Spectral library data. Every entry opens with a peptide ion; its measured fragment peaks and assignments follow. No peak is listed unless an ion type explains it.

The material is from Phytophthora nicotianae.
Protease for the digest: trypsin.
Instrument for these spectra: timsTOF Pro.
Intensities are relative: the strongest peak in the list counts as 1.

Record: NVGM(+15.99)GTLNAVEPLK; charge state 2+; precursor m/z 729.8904
	357.252, 0.110 "y3"
	418.180, 0.075 "b4"
	486.298, 0.121 "y4"
	585.365, 0.061 "y5"
	656.400, 0.089 "y6"
	671.318, 0.033 "b7-H2O"
	721.384, 0.025 "parent-NH3++"
	770.452, 0.101 "y7"
	874.413, 0.028 "b9"
	883.530, 0.100 "y8"
	955.476, 0.027 "b10-H2O"
	984.577, 0.036 "y9"
	1041.598, 0.323 "y10"
	1084.510, 0.021 "b11-H2O"
	1181.653, 0.086 "y12-CH4SO"
	1188.627, 0.127 "y11"
	1245.659, 0.752 "y12"
	1344.725, 0.086 "y13"
	1458.765, 1.000 "parent"
Assignment confidence: 99%

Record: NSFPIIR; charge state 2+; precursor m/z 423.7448
	288.205, 0.015 "y2"
	349.154, 0.075 "b3"
	401.288, 0.067 "y3"
	480.328, 0.017 "y4-H2O"
	498.343, 1.000 "y4"
	628.387, 0.032 "y5-NH3"
	645.410, 0.455 "y5"
	732.443, 0.273 "y6"
Assignment confidence: 99%

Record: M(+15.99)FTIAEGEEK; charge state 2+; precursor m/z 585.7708
	276.155, 0.024 "y2"
	295.112, 0.110 "b2"
	368.166, 0.026 "a3"
	396.154, 0.054 "b3"
	462.221, 0.073 "y4"
	491.235, 0.034 "b4-H2O"
	573.248, 0.072 "y5-H2O"
	591.259, 0.138 "y5"
	662.299, 0.634 "y6"
	775.390, 0.323 "y7"
	858.421, 0.222 "y8-H2O"
	876.430, 1.000 "y8"
	1023.492, 0.214 "y9"
Assignment confidence: 99%

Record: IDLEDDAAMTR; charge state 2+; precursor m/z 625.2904
	229.119, 0.032 "b2"
	276.168, 0.029 "y2"
	342.205, 0.134 "b3"
	407.210, 0.074 "y3"
	478.248, 0.075 "y4"
	549.282, 0.137 "y5"
	664.315, 0.229 "y6"
	779.338, 1.000 "y7"
	843.377, 0.026 "b8"
	890.373, 0.086 "y8-H2O"
	908.384, 0.865 "y8"
	1003.453, 0.040 "y9-H2O"
	1021.466, 0.926 "y9"
	1118.489, 0.034 "y10-H2O"
	1136.495, 0.528 "y10"
Assignment confidence: 99%